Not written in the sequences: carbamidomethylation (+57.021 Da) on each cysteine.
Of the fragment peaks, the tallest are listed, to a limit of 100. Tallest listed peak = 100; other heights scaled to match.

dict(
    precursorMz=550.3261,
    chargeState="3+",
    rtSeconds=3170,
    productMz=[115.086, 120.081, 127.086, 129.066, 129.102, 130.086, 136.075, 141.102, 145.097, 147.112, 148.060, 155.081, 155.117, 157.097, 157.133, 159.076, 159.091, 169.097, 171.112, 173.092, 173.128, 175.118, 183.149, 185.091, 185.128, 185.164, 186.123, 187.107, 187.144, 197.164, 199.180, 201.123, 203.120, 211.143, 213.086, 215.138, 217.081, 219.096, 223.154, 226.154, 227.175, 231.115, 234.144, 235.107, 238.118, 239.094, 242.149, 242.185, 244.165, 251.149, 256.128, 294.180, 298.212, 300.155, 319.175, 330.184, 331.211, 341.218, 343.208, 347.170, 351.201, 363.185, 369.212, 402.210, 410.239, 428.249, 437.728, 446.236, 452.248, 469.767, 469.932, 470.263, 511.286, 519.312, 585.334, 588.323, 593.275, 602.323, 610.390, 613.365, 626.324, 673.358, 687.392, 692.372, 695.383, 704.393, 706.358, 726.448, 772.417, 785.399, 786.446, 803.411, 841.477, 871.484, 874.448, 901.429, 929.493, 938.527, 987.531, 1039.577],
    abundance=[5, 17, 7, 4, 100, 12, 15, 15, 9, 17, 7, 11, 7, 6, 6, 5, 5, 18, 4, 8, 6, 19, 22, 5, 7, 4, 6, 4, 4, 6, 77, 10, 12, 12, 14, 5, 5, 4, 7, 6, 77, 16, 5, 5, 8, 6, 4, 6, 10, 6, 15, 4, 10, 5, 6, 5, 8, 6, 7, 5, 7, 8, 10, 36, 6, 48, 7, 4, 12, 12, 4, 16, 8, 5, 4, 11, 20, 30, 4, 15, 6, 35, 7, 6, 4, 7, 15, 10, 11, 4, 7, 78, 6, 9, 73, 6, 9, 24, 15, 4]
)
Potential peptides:
1. KIPASLTPDIGKPPSK: probable
Modified residues: none
Molecular formula: C75H129N19O22
Calculated mass: 1647.9560 Da
Error: +0.3 ppm
Explained intensity: 22%
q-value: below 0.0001
From protein: Exosome RNA helicase MTR4 (MTREX, A0A671V4T6)
Taxon: Sparus aurata
Residues whose order the peaks leave open: K1-I2, P3-L6, G11-K12
Fragment matches: 129.102 = y1-H2O | 130.086 = y1-NH3 | 147.112 = y1 | 157.097 = y3-H2O++ | 234.144 = y2 | 242.185 = b2 | 410.239 = y4-H2O | 428.249 = y4 | 469.767 = y9++ | 469.932 = y14+++ | 511.286 = y10-H2O++ | 610.390 = b6 | 613.365 = y6 | 695.383 = y14-H2O++ | 704.393 = y14++ | 726.448 = y7 | 841.477 = y8 | 938.527 = y9 | 1039.577 = y10

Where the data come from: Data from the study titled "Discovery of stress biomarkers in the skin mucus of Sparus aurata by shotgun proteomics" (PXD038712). Sample from Sparus aurata. Sample conditions: material: skin mucus; treatment: hypoxia. Cleaved with trypsin. Data acquired on Q Exactive.